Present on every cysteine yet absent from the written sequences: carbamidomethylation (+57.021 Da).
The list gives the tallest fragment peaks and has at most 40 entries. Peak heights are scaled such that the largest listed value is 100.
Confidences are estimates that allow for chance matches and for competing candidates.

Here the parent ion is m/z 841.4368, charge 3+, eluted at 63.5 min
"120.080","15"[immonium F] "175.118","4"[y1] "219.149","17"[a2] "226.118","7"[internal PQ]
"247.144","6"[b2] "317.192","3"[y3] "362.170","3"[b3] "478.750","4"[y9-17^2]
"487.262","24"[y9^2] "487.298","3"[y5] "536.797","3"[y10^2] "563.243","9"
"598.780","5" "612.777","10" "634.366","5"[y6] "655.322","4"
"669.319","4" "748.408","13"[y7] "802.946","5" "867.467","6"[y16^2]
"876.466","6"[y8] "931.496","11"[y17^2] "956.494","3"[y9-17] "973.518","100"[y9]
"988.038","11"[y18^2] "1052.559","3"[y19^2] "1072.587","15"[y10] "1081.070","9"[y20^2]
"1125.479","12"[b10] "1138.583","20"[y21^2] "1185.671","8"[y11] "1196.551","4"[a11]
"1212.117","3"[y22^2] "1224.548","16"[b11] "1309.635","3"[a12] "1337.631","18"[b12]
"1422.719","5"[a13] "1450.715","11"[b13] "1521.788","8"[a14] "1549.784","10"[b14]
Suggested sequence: VFDGELQEGQVLIVPQNFAVAAR plus a sodium ion in place of a proton (+21.982 Da), site not determined
Estimated probability: 90%
Species: Glycine max
Neutral mass: 2521.289 Da

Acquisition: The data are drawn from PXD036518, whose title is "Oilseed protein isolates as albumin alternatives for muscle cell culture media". Conditions of this sample: organism: Glycine max; material: soybean protein isolate; extract: alkaline extraction, acid precipitation, soluble at pH 7.2, ultrafiltration 3 kDa. Proteolytic enzyme: trypsin. Run on Orbitrap Exploris 480, fragmented with HCD.